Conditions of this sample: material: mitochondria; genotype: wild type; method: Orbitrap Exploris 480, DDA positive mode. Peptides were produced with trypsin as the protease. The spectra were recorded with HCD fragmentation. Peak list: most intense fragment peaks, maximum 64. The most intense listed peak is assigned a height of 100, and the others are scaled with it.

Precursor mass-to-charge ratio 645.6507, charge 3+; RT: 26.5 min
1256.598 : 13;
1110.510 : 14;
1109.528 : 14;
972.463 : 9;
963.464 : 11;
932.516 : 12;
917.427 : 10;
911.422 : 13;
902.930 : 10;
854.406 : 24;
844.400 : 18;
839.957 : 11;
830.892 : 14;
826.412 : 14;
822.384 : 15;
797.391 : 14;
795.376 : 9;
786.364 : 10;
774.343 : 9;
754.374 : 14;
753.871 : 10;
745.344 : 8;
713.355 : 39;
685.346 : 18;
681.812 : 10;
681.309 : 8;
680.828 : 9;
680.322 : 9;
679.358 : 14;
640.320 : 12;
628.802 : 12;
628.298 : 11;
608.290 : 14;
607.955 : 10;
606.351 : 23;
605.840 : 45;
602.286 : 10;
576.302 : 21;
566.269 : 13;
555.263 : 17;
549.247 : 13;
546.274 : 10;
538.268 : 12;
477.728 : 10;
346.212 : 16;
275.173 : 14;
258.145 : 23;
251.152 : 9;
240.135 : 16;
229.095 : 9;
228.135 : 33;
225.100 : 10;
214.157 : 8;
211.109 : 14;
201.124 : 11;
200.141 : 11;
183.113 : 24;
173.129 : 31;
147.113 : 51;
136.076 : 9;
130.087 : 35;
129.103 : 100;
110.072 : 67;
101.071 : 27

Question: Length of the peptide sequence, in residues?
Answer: It contains 16 residues.

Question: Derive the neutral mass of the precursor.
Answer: The neutral mass is 1933.930 Da, from (m/z − 1.00728) × 3.

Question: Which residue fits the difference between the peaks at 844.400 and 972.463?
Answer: For a gap of 128.063, the match is glutamine (Q), with residue mass 128.059.

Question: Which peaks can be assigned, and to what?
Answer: y1 +K = 147.113 | y2 +Q = 275.173 | y3 +A = 346.212 | y5 +TE = 576.302 | y6 +H = 713.355 | y7 +M = 844.400 | y8 +Q = 972.463 | y9 +H = 1109.528 | y9^2 = 555.263 | y10 +F = 1256.598 | y10^2 = 628.802 | y11^2 +L = 685.346 | y12^2 +H = 753.871 | y13^2 +S = 797.391 | y14^2 +N = 854.406 | y15^2 +N = 911.422 | y15^3 = 607.955 | b2 +LN = 228.135 | b5 +NSH = 566.269 | b6 +L = 679.358 | b7 +F = 826.412 | b8 +H = 963.464 | b9^2 +Q = 546.274 | b11^2 +MH = 680.322 | b13^2 +TE = 795.376 | b14^2 +A = 830.892 | y1-H2O = 129.103 | y1-NH3 = 130.087 | y2-NH3 = 258.145 | y8-H2O^2 = 477.728 | y12-NH3^2 = 745.344 | y15-NH3^2 = 902.930 | b2-NH3 = 211.109 | b5-NH3 = 549.247 | b13-H2O^2 = 786.364 | b14-NH3^2 = 822.384 | a2 = 200.141 | SH internal = 225.100 | NN internal = 229.095 | HL internal = 251.152 | immonium Q = 101.071 | immonium H = 110.072 | y15^3 13C = 608.290 | b11^2 13C = 680.828 | y12^2 13C = 754.374

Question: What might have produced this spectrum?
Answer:
1. LNNSHLFHQMHTEAQK, 0.99